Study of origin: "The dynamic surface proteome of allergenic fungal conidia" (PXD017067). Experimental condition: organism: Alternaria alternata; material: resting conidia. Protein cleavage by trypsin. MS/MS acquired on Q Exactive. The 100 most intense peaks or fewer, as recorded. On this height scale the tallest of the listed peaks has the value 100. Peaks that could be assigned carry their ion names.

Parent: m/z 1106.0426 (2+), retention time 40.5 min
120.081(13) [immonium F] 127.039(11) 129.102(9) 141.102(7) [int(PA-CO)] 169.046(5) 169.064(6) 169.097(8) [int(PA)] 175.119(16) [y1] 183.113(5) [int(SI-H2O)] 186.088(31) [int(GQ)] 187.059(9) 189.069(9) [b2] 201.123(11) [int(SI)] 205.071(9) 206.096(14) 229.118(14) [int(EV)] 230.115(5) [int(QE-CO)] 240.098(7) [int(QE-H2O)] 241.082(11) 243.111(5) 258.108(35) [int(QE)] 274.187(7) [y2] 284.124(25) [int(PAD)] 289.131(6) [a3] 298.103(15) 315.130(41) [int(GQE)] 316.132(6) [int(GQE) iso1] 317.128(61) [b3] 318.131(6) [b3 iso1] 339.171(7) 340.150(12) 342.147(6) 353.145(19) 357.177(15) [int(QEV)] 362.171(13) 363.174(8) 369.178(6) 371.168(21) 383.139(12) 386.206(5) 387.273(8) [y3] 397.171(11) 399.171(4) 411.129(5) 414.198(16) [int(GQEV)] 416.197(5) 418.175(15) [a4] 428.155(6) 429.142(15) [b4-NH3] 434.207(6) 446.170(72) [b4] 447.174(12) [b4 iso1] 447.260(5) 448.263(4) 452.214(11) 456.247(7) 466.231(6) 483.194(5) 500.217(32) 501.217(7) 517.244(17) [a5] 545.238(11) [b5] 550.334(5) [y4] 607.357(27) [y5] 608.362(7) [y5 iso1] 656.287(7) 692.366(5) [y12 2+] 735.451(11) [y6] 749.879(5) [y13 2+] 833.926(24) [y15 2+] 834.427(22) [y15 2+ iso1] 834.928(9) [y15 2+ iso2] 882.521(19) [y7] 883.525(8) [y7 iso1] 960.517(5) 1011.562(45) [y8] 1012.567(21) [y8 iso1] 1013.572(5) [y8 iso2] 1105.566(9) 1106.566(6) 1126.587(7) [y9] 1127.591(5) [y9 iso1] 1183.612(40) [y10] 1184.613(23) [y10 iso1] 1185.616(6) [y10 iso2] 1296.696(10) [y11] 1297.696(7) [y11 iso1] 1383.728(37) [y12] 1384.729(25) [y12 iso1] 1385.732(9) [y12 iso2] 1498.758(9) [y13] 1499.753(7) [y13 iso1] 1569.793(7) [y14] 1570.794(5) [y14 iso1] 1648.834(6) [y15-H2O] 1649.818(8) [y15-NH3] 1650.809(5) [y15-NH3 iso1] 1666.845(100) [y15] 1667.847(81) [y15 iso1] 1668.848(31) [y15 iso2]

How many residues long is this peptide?
The peptide has 20 residues.

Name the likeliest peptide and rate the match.
MGQEVPADSIGDEFKGYIVR
Assignment confidence: secure, 99%

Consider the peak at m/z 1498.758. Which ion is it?
That peak, m/z 1498.758, is y13: the last 13 residues (DSIGDEFKGYIVR), charge 1+.

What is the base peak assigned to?
It is y15 at m/z 1666.845: the last 15 residues (PADSIGDEFKGYIVR), charge 1+.

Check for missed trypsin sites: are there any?
Missed cleavages: 1; C-terminal to K15.